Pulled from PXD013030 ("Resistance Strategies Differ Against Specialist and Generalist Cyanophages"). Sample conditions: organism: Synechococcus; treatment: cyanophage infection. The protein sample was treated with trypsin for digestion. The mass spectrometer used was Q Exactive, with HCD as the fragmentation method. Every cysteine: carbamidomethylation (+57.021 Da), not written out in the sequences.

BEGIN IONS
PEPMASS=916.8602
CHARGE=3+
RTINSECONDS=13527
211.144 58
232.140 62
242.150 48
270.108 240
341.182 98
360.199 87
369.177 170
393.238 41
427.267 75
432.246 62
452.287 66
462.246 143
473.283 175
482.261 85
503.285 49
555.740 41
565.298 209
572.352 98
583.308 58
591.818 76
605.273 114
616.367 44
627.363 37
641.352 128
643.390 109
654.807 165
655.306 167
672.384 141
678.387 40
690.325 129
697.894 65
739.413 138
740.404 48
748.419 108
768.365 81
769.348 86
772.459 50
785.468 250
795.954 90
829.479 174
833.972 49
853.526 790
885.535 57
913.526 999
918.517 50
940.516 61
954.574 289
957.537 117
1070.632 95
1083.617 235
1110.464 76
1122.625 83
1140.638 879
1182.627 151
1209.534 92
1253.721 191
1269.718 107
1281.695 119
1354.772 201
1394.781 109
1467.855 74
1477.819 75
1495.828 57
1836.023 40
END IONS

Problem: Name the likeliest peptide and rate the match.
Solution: RYAAPLLQPGDVLTIGETPLAVIQGR
Reliability: fairly confident
Other contenders: none

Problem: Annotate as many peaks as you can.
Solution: internal PL = 211.144, y2 = 232.140, internal LQ = 242.150, internal PGD = 270.108, y3 = 360.199, internal PGDV = 369.177, b7^2 = 393.238, y8^2 = 427.267, internal PLLQ = 452.287, b4 = 462.246, y4 = 473.283, internal PGDVL = 482.261, y5 = 572.352, b11-17^2 = 583.308, b11^2 = 591.818, y12^2 = 627.363, b12^2 = 641.352, y6 = 643.390, b6 = 672.384, b13^2 = 697.894, b14-18^2 = 739.413, b14^2 = 748.419, b7 = 785.468, b15-18^2 = 795.954, y8 = 853.526, a8 = 885.535, b8 = 913.526, y18^2 = 918.517, y9 = 954.574, y10 = 1083.617, y11-18 = 1122.625, y11 = 1140.638, b11 = 1182.627, y12 = 1253.721, b12 = 1281.695, y13 = 1354.772, b13 = 1394.781, y14 = 1467.855, b14-18 = 1477.819, b14 = 1495.828, y18 = 1836.023